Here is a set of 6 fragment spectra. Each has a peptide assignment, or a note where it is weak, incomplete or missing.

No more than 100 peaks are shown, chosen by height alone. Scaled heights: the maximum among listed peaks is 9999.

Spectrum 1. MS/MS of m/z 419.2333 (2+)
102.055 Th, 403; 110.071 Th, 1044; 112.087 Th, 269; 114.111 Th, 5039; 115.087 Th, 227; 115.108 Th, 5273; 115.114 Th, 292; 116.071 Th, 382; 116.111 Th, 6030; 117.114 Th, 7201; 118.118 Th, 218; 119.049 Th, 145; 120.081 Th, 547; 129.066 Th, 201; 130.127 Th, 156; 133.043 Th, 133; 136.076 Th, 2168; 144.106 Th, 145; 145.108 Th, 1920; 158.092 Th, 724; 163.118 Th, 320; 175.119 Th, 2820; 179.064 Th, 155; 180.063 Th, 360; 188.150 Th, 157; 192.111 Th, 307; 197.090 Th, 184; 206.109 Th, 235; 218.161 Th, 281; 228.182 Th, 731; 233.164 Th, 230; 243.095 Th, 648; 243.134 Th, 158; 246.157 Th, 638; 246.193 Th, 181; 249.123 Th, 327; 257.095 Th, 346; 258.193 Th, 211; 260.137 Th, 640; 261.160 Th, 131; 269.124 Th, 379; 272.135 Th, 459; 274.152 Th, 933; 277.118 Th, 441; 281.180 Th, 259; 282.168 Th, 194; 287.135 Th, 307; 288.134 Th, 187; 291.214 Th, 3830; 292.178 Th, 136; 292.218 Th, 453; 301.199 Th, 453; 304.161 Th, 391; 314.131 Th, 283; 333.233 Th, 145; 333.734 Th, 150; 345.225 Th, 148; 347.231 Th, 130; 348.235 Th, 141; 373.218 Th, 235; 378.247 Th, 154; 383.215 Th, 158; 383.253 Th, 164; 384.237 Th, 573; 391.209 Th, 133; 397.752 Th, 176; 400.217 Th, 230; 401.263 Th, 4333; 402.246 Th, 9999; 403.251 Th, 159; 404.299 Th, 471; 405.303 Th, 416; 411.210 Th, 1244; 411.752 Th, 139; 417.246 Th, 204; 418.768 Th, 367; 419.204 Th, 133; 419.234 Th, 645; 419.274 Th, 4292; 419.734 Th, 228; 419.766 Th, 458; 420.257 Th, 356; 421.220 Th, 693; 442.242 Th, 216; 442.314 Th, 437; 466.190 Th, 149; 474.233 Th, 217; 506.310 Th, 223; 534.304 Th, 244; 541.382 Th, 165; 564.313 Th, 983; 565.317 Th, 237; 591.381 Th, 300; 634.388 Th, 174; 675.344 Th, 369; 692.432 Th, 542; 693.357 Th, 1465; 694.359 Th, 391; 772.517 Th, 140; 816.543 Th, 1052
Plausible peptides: no reliable match

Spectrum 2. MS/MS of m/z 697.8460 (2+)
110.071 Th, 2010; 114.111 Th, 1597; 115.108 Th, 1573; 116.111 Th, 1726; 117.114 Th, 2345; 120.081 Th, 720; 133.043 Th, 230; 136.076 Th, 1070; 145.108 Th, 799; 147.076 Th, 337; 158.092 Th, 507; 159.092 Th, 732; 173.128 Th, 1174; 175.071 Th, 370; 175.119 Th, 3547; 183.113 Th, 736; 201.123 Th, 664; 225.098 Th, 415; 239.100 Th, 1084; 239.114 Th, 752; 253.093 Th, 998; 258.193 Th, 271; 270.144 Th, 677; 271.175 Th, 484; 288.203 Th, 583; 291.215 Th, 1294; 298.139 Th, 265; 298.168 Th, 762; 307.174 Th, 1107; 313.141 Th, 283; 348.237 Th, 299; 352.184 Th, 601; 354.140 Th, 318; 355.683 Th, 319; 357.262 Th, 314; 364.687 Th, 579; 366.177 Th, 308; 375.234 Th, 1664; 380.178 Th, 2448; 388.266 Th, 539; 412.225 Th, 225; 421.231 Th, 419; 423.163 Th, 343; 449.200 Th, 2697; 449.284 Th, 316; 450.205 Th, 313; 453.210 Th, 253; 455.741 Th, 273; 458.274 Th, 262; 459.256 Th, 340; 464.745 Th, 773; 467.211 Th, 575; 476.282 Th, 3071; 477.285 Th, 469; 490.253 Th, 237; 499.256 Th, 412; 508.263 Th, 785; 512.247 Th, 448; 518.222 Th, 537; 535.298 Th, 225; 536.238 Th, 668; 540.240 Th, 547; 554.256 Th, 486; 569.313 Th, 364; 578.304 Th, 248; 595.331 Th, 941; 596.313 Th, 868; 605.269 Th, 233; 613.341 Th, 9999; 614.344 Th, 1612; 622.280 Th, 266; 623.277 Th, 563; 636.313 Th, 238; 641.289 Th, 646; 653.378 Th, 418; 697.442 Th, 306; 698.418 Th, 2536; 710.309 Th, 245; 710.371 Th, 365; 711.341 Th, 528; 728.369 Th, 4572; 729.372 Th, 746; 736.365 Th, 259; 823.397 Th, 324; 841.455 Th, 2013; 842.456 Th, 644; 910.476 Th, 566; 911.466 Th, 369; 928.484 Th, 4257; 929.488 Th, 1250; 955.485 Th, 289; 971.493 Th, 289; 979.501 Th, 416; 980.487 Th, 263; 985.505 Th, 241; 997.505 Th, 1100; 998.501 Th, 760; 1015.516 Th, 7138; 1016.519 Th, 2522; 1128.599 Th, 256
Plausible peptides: none found

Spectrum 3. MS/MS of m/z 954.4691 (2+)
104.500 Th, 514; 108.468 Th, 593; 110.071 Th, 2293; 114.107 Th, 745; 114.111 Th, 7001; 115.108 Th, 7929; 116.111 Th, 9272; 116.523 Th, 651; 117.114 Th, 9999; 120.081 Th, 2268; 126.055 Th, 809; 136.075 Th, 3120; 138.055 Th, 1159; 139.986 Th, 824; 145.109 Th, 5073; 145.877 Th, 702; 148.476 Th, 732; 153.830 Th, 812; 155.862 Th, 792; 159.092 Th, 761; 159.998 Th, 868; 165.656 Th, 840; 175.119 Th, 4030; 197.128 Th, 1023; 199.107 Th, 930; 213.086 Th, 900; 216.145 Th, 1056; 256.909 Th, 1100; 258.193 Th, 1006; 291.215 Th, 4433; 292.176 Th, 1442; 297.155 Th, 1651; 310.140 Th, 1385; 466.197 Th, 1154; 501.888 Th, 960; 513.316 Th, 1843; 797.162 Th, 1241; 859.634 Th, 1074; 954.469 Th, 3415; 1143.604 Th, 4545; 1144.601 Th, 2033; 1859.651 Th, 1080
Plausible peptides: unassigned

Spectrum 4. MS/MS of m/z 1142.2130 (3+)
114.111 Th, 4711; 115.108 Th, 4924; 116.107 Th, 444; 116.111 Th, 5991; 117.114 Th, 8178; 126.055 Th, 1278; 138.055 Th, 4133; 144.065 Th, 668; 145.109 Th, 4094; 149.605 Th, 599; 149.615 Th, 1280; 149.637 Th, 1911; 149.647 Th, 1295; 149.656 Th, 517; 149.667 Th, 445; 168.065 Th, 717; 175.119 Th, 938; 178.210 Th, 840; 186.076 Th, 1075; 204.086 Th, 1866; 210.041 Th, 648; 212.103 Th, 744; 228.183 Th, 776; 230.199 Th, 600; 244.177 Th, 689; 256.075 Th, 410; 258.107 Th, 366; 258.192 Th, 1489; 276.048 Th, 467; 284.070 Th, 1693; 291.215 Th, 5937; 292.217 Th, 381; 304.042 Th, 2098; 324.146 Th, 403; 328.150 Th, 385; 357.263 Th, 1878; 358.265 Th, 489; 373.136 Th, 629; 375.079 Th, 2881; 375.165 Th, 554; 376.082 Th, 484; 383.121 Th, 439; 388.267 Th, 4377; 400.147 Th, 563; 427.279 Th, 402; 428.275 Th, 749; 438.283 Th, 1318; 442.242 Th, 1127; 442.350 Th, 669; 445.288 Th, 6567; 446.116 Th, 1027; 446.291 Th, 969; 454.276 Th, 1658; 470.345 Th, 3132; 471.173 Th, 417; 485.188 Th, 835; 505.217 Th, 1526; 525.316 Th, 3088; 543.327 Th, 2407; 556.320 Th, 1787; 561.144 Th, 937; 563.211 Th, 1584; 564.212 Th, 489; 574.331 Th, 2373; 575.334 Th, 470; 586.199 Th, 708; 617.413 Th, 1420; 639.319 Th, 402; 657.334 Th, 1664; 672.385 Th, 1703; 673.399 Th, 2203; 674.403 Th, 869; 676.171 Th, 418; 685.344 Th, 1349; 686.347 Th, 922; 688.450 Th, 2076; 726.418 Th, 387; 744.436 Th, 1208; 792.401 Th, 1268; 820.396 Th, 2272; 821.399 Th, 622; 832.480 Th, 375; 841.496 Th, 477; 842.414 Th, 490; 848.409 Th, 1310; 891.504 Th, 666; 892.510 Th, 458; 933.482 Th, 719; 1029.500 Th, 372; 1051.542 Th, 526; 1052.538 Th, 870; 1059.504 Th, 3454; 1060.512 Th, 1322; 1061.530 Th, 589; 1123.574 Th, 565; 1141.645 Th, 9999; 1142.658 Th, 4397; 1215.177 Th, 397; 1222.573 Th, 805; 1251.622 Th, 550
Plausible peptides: none found

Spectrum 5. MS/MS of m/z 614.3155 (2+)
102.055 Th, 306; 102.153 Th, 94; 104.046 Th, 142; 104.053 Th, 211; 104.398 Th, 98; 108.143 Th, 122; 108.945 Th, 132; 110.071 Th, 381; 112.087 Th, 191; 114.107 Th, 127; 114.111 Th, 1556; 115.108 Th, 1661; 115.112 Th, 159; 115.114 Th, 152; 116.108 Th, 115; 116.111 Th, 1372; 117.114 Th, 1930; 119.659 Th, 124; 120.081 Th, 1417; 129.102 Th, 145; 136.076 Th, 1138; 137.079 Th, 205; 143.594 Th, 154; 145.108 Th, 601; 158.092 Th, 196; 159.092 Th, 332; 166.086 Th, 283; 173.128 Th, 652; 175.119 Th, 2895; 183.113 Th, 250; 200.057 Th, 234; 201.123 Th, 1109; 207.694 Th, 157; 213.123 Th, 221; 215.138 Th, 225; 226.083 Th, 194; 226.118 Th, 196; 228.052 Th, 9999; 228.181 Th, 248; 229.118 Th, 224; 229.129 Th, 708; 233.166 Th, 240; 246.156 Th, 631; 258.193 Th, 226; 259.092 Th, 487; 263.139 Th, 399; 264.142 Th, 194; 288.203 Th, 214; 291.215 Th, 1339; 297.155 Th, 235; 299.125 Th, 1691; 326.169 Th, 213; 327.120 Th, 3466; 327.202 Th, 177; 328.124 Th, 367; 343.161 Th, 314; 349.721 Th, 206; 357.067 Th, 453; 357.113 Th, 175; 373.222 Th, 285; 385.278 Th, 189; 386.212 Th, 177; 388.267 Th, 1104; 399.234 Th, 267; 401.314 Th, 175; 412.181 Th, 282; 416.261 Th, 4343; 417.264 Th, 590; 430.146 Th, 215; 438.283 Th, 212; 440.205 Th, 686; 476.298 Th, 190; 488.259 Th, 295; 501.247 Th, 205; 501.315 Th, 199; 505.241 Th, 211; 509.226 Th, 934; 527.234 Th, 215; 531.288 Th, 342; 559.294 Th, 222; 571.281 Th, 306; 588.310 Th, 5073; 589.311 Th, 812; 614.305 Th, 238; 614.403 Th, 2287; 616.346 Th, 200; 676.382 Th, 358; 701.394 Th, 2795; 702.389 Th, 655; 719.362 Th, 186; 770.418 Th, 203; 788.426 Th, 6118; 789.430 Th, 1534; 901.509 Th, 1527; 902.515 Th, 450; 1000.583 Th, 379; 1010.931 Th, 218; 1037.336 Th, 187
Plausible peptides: unknown

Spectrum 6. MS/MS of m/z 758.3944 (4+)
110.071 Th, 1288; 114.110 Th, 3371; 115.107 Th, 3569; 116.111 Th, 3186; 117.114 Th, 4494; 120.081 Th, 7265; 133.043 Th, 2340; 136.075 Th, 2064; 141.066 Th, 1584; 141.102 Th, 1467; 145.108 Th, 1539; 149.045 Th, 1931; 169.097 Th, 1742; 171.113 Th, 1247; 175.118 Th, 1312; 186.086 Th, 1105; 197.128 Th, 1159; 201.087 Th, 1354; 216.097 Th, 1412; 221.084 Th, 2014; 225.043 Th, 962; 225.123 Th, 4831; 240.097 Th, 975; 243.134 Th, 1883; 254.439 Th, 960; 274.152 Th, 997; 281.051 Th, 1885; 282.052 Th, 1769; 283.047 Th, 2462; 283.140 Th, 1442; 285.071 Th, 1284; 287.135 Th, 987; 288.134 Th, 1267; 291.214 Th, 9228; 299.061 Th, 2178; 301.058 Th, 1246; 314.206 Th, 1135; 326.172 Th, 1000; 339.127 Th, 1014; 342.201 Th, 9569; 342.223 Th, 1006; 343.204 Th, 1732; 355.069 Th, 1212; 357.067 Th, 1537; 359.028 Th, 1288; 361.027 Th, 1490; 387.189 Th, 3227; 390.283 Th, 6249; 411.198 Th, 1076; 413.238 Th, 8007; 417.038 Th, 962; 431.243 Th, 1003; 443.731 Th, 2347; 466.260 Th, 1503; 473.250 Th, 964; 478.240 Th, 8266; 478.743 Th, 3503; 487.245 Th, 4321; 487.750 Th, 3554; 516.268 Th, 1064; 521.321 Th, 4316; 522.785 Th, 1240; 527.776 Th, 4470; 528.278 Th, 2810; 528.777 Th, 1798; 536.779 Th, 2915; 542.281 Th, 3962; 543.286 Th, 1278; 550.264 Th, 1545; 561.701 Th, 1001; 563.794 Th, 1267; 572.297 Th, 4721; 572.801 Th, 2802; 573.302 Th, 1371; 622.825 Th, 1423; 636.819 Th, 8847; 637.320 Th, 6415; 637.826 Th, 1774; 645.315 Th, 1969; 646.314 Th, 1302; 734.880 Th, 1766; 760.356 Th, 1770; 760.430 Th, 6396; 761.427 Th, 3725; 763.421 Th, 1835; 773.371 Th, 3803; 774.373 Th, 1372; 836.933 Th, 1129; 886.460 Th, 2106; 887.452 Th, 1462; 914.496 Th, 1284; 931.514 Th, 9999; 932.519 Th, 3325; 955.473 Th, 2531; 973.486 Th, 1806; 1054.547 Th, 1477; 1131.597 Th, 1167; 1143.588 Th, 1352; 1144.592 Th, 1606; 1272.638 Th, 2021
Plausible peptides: no peptide assigned

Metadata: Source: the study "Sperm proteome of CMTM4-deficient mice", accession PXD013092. Derived from Mus musculus. Recorded for this sample: material: sperm; itraq mix: Cmtm4 knockout and wild type. The protease here was trypsin. Analysis was carried out on Q Exactive.